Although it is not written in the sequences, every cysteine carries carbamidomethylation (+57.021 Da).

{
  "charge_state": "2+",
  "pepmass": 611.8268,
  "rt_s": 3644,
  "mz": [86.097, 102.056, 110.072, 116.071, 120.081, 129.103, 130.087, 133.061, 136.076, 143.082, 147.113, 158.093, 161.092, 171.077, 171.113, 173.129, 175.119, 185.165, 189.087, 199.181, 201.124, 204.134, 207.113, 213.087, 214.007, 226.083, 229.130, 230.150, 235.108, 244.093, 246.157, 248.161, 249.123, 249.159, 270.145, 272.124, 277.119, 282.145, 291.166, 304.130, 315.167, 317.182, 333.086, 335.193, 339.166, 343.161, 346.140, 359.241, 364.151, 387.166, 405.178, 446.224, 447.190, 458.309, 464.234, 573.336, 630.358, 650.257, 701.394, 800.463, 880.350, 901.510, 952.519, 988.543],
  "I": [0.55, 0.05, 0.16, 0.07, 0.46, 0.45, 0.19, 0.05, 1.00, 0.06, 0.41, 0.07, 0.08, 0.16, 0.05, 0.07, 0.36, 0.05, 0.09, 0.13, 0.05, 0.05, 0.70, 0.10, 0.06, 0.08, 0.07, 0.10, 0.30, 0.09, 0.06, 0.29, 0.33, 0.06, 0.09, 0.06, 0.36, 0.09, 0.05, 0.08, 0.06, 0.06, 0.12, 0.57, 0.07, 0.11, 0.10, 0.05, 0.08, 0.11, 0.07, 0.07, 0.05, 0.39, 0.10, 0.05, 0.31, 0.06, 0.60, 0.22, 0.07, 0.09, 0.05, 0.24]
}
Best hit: AYSTVAGDVIAR
Probability correct: 0.99
Other candidates: n/a
Modifications: none | Elemental formula: C53H87N15O18 | Calculated monoisotopic mass: 1221.6354 Da | Mass error: +3.0 ppm | Intensity explained: 53% | Backbone bonds with an ion: 10 of 11 | From protein: Methionine--tRNA ligase (metG, P67578) | Location: 24-35 | Termini: one end was not made by the enzyme | Residues the ladder does not order: A1-Y2
Peaks accounted for: immonium L/I = 86.10, immonium Y = 136.08, y(1)-NH3 = 158.09, internal ST-CO = 161.09, internal ST-H2O = 171.08, internal VA = 171.11, internal TV-CO = 173.13, y(1) = 175.12, internal ST = 189.09, internal TV = 201.12, a(2) = 207.11, y(2)-NH3 = 229.13, b(2) = 235.11, internal AGD = 244.09, y(2) = 246.16, internal GDV = 272.12, b(3)-H2O = 304.13, internal VAGD = 343.16, y(3) = 359.24, b(4)-H2O = 405.18, y(4) = 458.31, y(5) = 573.34, y(6) = 630.36, y(7) = 701.39, y(8) = 800.46, y(9) = 901.51, y(10) = 988.54

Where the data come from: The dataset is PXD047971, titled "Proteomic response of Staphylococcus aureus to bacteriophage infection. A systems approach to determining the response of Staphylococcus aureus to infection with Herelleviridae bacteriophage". The sample analysed here came from Staphylococcus aureus. The sample: strain: SA191REV (sequence type 239); material: cells; medium: LB. Protein digestion was performed with trypsin. The spectra were recorded on Q Exactive HF.